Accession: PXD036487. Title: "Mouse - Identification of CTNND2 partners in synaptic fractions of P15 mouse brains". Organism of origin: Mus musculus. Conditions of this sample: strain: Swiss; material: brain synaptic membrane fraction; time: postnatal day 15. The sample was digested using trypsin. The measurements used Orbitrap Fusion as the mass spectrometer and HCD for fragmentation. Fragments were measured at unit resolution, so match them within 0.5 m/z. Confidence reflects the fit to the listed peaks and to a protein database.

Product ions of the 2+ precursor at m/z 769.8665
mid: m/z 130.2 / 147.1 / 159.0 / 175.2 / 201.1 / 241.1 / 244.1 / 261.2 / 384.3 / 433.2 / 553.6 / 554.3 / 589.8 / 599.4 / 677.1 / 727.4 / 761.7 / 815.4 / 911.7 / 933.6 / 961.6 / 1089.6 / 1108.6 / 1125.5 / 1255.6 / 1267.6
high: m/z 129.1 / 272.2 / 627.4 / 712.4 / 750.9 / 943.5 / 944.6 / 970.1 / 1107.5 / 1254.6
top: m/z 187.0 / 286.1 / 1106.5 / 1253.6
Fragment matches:
- y1 +K, 147.1
- y2 +N, 261.2
- y5 +RYF, 727.4
- y7 +TD, 943.5
- y8 +Y, 1106.5
- y8++, 553.6
- y9 +F, 1253.6
- y9++, 627.4
- y10++ +V, 677.1
- y11++ +A, 712.4
- b2 +DA, 187.0
- b3 +V, 286.1
- b4 +F, 433.2
- y1-H2O, 129.1
- y2-NH3, 244.1
- y8-NH3, 1089.6
- a2, 159.0
- y7 13C, 944.6
- y8 13C, 1107.5
- y9 13C, 1254.6
Call: DAVFYTDRYFNK
Match probability: 99%
Alternative assignments: none
Theoretical neutral mass: 1537.7201 Da | Precursor mass error: -1.1 ppm | Share of listed intensity explained: 65% | Bond coverage: 8 of 11 | From protein: Vacuolar protein sorting 13D (Vps13d, B1ART2) | Residues: 349-360